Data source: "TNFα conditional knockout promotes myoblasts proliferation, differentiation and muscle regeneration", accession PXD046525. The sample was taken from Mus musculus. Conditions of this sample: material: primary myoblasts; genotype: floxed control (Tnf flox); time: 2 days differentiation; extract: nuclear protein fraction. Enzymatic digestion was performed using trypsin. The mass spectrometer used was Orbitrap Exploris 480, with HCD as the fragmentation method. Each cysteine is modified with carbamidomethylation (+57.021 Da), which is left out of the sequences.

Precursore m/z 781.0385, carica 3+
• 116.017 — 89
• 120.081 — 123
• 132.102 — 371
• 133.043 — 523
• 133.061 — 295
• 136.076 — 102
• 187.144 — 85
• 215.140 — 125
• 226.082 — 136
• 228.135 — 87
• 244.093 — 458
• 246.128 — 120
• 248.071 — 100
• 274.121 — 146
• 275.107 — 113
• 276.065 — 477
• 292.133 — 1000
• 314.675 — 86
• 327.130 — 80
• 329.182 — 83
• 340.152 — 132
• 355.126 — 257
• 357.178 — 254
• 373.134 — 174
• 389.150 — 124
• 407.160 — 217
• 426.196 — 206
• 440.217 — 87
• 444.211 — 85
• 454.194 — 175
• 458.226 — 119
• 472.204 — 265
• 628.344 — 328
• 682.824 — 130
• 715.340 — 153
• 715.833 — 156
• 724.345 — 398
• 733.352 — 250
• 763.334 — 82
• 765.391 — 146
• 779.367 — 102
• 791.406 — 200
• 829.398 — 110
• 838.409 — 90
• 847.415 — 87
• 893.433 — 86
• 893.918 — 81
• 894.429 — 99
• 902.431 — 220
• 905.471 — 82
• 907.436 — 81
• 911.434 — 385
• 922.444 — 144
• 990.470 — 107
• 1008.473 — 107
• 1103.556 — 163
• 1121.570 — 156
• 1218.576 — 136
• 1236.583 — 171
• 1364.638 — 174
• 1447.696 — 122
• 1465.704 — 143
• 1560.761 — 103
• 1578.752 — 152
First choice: EENVGLHQTLDQTLNELN(+0.98)CI (0.95)
PTMs: deamidation on N18 | Calculated mass: 2340.0904 Da | Matched intensity: 72% | Cleavages seen: 14 of 19 | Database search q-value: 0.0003 | Protein match: Tropomyosin alpha-4 chain (Tpm4, Q6IRU2) | Species: Mus musculus | Observed mass: 2340.094 Da
Marked peaks: 132.102 -> y(1), 292.133 -> y(2), 407.160 -> y(3), 763.334 -> y(6), 373.134 -> b(3), 472.204 -> b(4), 779.367 -> b(7), 907.436 -> b(8), 1008.473 -> b(9), 1121.570 -> b(10), 1236.583 -> b(11), 1364.638 -> b(12), 682.824 -> b(12)²⁺, 1465.704 -> b(13), 733.352 -> b(13)²⁺, 911.434 -> b(16)²⁺, 274.121 -> y(2)-H2O, 389.150 -> y(3)-H2O, 355.126 -> b(3)-H2O, 454.194 -> b(4)-H2O, 990.470 -> b(9)-H2O, 1103.556 -> b(10)-H2O, 1218.576 -> b(11)-H2O, 1447.696 -> b(13)-H2O, 724.345 -> b(13)-H2O²⁺, 1560.761 -> b(14)-H2O, 838.409 -> b(15)-NH3²⁺, 902.431 -> b(16)-H2O²⁺, 444.211 -> a(4), 187.144 -> int(TL-CO), 215.140 -> int(TL), 226.082 -> int(EN-H2O), 228.135 -> int(LN), 244.093 -> int(EN), 248.071 -> int(N(+0.98)C-CO), 276.065 -> int(N(+0.98)C), 329.182 -> int(TLN), 357.178 -> int(LDQ), 458.226 -> int(QTLD), 133.043 -> imm. C(cam)